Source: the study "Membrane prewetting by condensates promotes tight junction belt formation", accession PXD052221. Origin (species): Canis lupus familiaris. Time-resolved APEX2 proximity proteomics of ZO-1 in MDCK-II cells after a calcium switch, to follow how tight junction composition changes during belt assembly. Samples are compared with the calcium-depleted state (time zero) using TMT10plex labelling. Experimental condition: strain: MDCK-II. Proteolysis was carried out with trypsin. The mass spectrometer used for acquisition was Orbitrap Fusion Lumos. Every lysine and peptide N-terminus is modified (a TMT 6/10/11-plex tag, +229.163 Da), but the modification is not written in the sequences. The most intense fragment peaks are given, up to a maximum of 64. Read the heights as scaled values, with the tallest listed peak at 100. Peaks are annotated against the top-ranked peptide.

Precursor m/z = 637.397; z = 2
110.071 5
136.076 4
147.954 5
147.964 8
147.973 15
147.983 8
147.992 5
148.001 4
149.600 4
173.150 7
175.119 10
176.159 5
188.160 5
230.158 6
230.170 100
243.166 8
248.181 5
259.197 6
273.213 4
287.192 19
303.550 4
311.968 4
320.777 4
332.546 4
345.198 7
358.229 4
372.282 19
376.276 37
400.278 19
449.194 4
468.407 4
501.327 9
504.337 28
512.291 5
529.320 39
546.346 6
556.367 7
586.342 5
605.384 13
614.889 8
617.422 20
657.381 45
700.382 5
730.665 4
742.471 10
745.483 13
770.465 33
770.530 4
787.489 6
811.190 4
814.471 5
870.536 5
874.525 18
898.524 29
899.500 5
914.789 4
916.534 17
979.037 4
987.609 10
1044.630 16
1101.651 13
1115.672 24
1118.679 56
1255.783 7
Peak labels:
y1	376.276
y2	504.337
y3	617.422
y4	745.483
y5	874.525
y6	987.609
b1	287.192
b2	400.278
b3	529.320
b4	657.381
b5	770.465
b6	898.524
a1	259.197
a2	372.282
a3	501.327
a5	742.471
tag ion	230.170
Hits: {"GLEQLQK": "near certain"}
Calculated monoisotopic mass: 1272.7807 Da
Matched intensity: 55%
Bond coverage: 6 of 6
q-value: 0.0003
Observed mass: 1272.779 Da
Residues the ladder does not order: none